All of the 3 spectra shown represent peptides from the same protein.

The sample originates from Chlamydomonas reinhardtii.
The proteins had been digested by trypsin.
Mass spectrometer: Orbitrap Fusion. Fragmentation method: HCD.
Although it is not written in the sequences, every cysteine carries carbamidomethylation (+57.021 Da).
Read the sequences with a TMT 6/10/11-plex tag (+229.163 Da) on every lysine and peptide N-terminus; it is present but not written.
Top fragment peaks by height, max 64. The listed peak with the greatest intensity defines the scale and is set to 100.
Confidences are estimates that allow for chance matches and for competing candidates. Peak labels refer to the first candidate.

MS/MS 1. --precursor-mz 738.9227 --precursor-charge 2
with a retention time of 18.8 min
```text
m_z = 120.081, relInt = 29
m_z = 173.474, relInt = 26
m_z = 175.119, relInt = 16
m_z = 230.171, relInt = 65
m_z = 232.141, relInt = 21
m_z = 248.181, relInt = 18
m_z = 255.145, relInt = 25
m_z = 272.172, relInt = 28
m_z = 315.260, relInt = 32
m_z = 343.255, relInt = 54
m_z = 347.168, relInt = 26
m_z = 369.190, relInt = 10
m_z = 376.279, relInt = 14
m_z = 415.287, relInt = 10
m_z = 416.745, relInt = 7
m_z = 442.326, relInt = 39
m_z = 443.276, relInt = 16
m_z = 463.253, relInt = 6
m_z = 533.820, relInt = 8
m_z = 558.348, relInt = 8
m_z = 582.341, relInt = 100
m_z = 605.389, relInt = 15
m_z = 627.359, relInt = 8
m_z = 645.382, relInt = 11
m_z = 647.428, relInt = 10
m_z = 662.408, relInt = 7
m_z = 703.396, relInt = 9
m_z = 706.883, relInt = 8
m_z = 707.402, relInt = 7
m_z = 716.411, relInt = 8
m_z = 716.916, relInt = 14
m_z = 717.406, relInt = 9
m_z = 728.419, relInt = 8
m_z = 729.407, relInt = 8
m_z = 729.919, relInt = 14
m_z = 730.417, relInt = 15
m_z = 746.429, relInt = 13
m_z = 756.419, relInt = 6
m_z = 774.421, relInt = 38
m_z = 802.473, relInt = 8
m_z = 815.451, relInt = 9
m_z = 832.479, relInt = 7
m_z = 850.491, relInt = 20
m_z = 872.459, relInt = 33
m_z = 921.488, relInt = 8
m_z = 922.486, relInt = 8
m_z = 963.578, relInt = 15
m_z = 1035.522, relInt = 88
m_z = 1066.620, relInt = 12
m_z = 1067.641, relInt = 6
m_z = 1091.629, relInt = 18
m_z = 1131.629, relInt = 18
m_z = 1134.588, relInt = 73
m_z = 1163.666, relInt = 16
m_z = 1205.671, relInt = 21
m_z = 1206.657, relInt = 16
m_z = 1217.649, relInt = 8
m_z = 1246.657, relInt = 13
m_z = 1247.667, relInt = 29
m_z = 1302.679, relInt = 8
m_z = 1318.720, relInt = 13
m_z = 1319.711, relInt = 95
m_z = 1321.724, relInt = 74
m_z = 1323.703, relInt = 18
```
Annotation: y1 (175.119), y2 (272.172), y5 (627.359), y6 (728.419), y7 (815.451), y8 (872.459), y9 (1035.522), y10 (1134.588), b1 (343.255), b2 (442.326), b3 (605.389), b4 (662.408), b6 (850.491), b7 (963.578), b8 (1091.629), b9 (1205.671), y2-17 (255.145), y3-17 (369.190), b6-18 (832.479), a1 (315.260), prec-18^2 (729.919), prec-17^2 (730.417), cleaved tag (230.171)
Best hit: LVYGSTLQNPR
P(correct): 0.99
Alternative assignments: nothing close

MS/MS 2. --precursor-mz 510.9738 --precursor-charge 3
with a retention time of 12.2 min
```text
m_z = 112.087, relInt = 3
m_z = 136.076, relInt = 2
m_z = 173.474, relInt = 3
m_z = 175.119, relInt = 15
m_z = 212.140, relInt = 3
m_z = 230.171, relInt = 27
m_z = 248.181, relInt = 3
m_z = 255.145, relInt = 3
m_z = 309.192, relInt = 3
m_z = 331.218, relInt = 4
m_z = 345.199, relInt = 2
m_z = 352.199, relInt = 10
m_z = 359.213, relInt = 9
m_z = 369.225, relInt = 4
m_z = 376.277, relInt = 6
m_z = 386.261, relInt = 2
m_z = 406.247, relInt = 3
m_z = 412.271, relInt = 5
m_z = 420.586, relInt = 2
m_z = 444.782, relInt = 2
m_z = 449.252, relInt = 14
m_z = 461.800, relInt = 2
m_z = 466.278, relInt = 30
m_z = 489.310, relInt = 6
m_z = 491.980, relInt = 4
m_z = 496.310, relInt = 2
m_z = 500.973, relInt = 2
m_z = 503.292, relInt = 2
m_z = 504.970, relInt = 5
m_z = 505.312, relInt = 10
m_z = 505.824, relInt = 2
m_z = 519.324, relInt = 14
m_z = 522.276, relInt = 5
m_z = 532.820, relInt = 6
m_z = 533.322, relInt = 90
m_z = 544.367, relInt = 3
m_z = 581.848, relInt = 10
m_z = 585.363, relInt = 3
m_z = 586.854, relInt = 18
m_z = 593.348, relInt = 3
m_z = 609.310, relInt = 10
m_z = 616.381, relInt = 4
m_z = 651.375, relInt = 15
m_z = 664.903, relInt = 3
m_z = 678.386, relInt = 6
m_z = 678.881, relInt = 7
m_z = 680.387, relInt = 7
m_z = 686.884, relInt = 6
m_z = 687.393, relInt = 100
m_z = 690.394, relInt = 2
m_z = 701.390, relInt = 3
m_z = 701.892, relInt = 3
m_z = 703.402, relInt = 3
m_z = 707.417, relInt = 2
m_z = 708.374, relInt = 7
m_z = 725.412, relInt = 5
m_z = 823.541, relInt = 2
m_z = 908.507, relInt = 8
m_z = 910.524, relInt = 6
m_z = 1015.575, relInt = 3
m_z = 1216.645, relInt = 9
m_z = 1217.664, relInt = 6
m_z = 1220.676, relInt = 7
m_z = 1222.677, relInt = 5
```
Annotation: y1 (175.119), y3 (369.225), y4 (466.278), y5 (823.541), y5^2 (412.271), y8^2 (586.854), b1 (359.213), b2 (522.276), b3 (609.310), b4 (708.374), b5^2 (533.322), b6^2 (581.848), y2-17 (255.145), y3-17 (352.199), y4-17 (449.252), a1 (331.218), a4 (680.387), prec-18^3 (504.970), internal SVK (544.367), R-17 immonium (112.087), Y immonium (136.076), cleaved tag (230.171)
Best hit: EYSVKPPPR
P(correct): 0.99
Alternative assignments: nothing close

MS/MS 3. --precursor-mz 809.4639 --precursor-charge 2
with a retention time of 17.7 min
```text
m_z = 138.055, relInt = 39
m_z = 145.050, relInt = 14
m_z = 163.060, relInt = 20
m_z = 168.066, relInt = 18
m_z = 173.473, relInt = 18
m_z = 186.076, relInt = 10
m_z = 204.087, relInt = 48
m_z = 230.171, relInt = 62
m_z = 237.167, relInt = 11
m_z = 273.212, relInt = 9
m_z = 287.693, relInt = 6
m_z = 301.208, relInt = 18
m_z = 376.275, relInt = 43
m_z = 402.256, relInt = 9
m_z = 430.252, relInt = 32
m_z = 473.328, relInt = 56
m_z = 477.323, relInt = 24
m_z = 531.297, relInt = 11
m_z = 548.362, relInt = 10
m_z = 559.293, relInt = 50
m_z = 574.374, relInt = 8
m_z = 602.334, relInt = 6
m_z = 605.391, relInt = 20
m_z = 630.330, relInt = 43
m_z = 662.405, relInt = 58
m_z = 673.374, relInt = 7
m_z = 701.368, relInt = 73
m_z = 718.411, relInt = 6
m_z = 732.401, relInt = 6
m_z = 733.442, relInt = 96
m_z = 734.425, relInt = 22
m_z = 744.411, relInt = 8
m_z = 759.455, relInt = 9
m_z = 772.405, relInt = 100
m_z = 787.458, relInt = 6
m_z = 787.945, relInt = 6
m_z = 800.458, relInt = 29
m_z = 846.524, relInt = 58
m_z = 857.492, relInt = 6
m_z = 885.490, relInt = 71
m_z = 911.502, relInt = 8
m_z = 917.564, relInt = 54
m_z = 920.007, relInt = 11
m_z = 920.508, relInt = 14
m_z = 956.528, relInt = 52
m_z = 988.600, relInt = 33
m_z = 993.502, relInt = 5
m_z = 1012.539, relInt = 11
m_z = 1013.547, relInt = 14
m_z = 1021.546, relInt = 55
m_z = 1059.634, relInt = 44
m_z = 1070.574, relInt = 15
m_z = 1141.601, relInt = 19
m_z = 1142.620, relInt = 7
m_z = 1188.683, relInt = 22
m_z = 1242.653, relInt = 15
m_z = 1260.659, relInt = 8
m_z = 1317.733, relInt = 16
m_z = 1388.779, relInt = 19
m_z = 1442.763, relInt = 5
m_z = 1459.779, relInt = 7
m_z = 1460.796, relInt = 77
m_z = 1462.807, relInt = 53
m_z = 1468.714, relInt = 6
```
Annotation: y1 (376.275), y2 (477.323), y3 (548.362), y5 (662.405), y6 (733.442), y7 (846.524), y8 (917.564), y9 (988.600), y10 (1059.634), y11 (1188.683), y12 (1317.733), b1 (301.208), b2 (430.252), b3 (559.293), b4 (630.330), b5 (701.368), b6 (772.405), b7 (885.490), b8 (956.528), b9 (1013.547), b10 (1070.574), b11 (1141.601), b12 (1242.653), a1 (273.212), a2 (402.256), a3 (531.297), a4 (602.334), a5 (673.374), a6 (744.411), a7 (857.492), prec-18^2 (800.458), cleaved tag (230.171)
Best hit: AEEAAAIAGGATK
P(correct): 0.99
Alternative assignments: nothing close

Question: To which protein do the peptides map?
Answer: Hydroxyproline O-arabinosyltransferase-like domain-containing protein (CHLRE_16g690000v5, A8JB80).

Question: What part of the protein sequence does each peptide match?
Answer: LVYGSTLQNPR (109-119), EYSVKPPPR (387-395), AEEAAAIAGGATK (449-461).

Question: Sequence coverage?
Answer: Together they cover 33 out of 464 residues (7%).